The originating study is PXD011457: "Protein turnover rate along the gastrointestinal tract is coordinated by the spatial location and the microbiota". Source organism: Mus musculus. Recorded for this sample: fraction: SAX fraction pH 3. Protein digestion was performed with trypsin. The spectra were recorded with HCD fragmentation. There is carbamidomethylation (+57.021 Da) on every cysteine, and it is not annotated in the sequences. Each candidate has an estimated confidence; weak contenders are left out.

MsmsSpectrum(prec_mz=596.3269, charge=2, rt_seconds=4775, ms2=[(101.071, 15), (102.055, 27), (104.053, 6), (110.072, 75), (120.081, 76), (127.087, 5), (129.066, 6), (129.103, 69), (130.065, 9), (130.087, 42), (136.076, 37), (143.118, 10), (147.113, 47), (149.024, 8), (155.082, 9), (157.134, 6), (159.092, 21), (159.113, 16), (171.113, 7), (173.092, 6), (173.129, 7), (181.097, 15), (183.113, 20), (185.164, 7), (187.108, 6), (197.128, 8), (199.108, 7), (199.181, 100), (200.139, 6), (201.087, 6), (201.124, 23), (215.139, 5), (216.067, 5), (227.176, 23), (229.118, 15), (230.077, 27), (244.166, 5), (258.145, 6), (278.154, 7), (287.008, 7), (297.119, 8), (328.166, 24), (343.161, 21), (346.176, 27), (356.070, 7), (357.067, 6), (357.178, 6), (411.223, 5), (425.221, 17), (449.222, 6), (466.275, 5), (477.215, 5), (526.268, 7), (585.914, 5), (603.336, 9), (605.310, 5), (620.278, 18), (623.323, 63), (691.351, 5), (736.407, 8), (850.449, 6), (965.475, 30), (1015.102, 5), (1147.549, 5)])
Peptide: LLDNLPTFMK
Confidence: 0.99
PTMs: none; Calculated mass: 1190.6369 Da; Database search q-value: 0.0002; Taxon: Mus musculus; Measured neutral mass: 1190.639 Da; Residues the ladder does not order: none
Ions assigned: {"147.113": "y1 +K", "278.154": "y2 +M", "425.221": "y3 +F", "526.268": "y4 +T", "623.323": "y5 +P", "736.407": "y6 +L", "850.449": "y7 +N", "965.475": "y8 +D", "227.176": "b2 +LL", "129.103": "y1-H2O", "130.087": "y1-NH3", "605.310": "y5-H2O", "199.181": "a2", "328.166": "int. PTF-H2O", "343.161": "int. LDN", "346.176": "int. PTF", "477.215": "int. PTFM", "104.053": "immonium M", "120.081": "immonium F"}